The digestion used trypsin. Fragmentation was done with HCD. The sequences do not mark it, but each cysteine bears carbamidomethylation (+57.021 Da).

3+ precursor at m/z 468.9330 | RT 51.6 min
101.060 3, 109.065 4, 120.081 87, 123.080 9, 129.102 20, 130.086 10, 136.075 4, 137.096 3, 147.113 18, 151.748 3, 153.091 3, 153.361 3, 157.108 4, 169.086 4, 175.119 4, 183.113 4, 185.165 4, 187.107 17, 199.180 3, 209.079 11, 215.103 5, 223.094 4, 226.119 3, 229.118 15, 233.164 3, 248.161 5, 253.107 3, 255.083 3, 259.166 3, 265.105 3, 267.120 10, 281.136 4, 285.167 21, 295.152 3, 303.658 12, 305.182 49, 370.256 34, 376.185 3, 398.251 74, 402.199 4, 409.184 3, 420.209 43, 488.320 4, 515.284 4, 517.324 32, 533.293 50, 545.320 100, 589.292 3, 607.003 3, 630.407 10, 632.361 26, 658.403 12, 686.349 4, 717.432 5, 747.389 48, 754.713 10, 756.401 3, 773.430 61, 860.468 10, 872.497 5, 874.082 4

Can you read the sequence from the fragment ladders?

Precursor m/z = 468.9330, charge = 3+, neutral mass = 1403.777 Da.

Start at 19.018 (water plus a proton) and follow the y series from the C-terminus:
y1 147.113: +128.095 = K
y2 248.161: +101.048 = T
y3 305.182: +57.021 = G
y4 420.209: +115.027 = D
y5 533.293: +113.084 = L/I
y6 632.361: +99.068 = V
y7 747.389: +115.028 = D
y8 860.468: +113.079 = L/I
From the last y ion to the intact peptide (MH+): 544.32 = an unread stretch

From the N-terminus, the b series, with one proton (1.007) as its origin:
b2 285.167: +284.160 = a gap that may be Q + R (this step gives no order)
b3 398.251: +113.084 = L/I
b4 545.320: +147.069 = F
b5 658.403: +113.083 = L/I
b6 773.430: +115.027 = D
b7 872.497: +99.067 = V

From these steps alone: <gap 284.160>LFLDVLDGTK. Read L as L or I.

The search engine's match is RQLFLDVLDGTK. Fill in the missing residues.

284.160: RQ, 284.160 by calculation
Total: 1403.777 Da calculated, 1403.777 Da from the precursor.

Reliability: high
Peak annotations: 147.113: y1 | 248.161: y2 | 305.182: y3 | 420.209: y4 | 533.293: y5 | 632.361: y6 | 747.389: y7 | 860.468: y8 | 285.167: b2 | 398.251: b3 | 545.320: b4 | 658.403: b5 | 773.430: b6 | 872.497: b7 | 129.102: y1-H2O | 130.086: y1-NH3 | 402.199: y4-H2O | 515.284: y5-H2O | 756.401: b6-NH3 | 370.256: a3 | 517.324: a4 | 630.407: a5 | 187.107: DV-CO internal | 215.103: DV internal | 229.118: LD internal | 376.185: FLD internal | 120.081: Imm-F